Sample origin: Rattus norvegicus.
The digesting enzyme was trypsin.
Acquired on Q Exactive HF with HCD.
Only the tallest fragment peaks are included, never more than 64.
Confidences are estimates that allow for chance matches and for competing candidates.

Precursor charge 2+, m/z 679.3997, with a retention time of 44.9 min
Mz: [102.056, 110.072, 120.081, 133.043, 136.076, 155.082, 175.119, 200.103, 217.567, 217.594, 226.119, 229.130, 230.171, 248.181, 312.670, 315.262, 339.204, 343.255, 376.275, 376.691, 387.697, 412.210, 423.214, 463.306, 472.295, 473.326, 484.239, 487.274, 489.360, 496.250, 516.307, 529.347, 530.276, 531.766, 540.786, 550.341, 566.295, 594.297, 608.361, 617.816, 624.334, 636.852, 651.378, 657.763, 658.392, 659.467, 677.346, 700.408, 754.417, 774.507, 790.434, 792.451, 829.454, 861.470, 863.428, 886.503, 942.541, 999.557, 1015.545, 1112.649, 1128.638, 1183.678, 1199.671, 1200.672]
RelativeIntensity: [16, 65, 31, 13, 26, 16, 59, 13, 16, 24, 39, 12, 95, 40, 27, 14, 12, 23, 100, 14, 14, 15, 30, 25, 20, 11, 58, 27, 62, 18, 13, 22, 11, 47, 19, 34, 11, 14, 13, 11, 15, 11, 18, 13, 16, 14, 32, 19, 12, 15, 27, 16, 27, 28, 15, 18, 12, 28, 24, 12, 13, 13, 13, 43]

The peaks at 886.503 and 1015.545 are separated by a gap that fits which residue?
Gap: 129.042 | Match: glutamate (E) | Residue mass: 129.043

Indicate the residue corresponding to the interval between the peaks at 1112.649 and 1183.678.
The match is alanine (A): gap 71.029, residue mass 71.037.

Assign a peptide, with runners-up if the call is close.
[TMT6plex]-LEVEELGLAR [0.99]

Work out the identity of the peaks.
mz,ion
175.119,y1
529.347,y5
658.392,y6
886.503,y8
1015.545,y9
343.255,b1
472.295,b2
700.408,b4
829.454,b5
942.541,b6
999.557,b7
1112.649,b8
1183.678,b9
229.130,y2-NH3
315.262,a1
102.056,imm. E
230.171,tag ion
Probable second peptide in the scan: [TMT6plex]-DQGFIAC[Carbamidomethyl]GGEDGLLK[TMT6plex] (3+), giving y1 376.275, y2 489.360, b3 530.276, y4 659.467, b4 677.346, b5 790.434, b6 861.470